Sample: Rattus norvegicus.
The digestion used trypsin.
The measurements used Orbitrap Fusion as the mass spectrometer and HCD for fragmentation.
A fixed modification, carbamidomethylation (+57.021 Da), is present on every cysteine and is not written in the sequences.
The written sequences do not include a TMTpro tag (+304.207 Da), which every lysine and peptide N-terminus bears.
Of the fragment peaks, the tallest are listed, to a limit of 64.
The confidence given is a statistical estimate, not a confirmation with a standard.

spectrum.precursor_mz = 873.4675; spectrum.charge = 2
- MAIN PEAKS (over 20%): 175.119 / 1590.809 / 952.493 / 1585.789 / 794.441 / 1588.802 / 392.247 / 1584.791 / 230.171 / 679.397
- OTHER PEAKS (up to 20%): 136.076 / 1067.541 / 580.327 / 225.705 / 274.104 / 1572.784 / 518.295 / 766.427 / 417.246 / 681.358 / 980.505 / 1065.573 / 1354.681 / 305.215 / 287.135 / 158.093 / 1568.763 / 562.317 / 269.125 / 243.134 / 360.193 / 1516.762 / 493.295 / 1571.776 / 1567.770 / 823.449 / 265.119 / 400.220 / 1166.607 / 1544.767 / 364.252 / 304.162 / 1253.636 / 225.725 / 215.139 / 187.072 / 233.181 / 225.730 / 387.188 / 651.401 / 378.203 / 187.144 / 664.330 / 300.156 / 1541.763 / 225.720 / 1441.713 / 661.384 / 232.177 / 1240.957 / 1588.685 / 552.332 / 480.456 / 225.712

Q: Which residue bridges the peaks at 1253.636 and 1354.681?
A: A residue mass of 101.048, that of threonine (T), matches the observed gap of 101.045.

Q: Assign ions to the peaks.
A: {"y1": 175.119, "y2": 304.162, "y3": 417.246, "y4": 518.295, "y5": 681.358, "y6": 794.441, "y8": 980.505, "y9": 1067.541, "y10": 1166.607, "y11": 1253.636, "y12": 1354.681, "b1": 392.247, "b2": 493.295, "b3": 580.327, "b4": 679.397, "b5": 766.427, "b6": 823.449, "b7": 952.493, "b8": 1065.573, "y1-NH3": 158.093, "y2-NH3": 287.135, "y3-NH3": 400.220, "y5-NH3": 664.330, "b3-H2O": 562.317, "b4-H2O": 661.384, "a1": 364.252, "a3": 552.332, "a4": 651.401, "int(GE)": 187.072, "int(TL-CO)": 187.144, "int(TL)": 215.139, "int(EI)": 243.134, "int(YT)": 265.119, "int(SGE)": 274.104, "int(GEI)": 300.156, "int(IYT-H2O)": 360.193, "int(IYT)": 378.203, "int(SGEI)": 387.188, "imm. Y": 136.076, "whole tag": 305.215}

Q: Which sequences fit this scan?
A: STSVSGEIYTLER [very strong]